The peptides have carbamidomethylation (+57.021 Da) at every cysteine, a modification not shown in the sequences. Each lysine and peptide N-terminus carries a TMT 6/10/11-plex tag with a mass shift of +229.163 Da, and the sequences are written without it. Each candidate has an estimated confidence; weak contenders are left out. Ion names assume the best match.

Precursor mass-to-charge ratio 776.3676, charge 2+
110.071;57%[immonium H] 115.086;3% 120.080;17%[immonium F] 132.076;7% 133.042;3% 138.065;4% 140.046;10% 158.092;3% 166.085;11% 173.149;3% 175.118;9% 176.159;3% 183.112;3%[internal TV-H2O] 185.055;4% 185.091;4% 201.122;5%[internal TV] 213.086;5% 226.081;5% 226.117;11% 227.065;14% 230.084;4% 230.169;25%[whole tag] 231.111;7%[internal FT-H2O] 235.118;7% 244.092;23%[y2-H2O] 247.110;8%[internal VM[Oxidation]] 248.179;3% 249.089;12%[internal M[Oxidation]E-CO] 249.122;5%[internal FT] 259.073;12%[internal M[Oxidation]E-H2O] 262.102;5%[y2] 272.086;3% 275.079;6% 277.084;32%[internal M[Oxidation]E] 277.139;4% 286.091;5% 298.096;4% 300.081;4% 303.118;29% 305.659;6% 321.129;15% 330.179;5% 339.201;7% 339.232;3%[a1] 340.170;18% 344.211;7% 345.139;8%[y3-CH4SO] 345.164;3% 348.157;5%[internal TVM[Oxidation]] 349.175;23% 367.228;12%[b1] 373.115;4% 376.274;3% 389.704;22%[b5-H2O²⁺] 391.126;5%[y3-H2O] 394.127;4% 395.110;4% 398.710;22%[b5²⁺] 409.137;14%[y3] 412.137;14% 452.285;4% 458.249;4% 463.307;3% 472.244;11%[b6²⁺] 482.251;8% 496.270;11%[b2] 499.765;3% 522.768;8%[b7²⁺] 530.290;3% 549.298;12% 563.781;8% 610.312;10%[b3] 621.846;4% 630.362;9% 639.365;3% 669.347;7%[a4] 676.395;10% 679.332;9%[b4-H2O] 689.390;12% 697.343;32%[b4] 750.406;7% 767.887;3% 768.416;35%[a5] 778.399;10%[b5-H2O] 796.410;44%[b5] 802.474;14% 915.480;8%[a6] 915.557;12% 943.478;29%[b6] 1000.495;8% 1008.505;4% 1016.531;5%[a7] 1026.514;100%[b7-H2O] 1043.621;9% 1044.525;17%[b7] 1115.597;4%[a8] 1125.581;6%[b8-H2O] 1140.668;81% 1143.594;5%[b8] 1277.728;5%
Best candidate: HENSVFTVM[Oxidation]EN
Reliability: 99%
Mods: oxidation on M9 | Molecular formula: C63[13C]4H103N16[15N]O23S | Theoretical neutral mass: 1550.7238 Da | Protein's organism: Nematostella vectensis | Residues the ladder does not order: E10-N11

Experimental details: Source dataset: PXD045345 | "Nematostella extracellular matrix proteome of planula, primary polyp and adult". Sample source (organism): Nematostella vectensis. The enzyme used for digestion was trypsin. The instrument used was Q Exactive.